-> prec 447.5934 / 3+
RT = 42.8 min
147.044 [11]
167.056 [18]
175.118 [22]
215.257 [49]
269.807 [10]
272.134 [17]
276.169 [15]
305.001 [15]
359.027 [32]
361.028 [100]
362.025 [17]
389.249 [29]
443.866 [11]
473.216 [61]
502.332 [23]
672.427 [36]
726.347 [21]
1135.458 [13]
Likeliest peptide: RN[Deamidated]GSGPVGLILTR
Match probability: 0.98
PTMs: deamidation on N2
Formula: C57H101N19O18
Calculated monoisotopic mass: 1339.7572 Da
Mass error: +0.9 ppm
Backbone bonds with an ion: 8 of 12
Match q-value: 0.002
Source protein: Transketolase (tkt, P9WG25)
Location: 540-552
Organism: Mycobacterium tuberculosis
Observed mass: 1339.758 Da
Stretches of unproven order: R1-N2, G3-G5, P6-V7
Explained peaks:
b5	473.216
y6	672.427
y3	389.249
y4	502.332
y1	175.118
b8	726.347
b2	272.134
y2	276.169

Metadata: The sample comes from Mycobacterium tuberculosis. Recorded for this sample: material: cells; medium: Middlebrook 7H9 with OADC; extract: whole-cell lysate, in-gel trypsin digest. The digesting enzyme was trypsin. Data were collected on Q Exactive.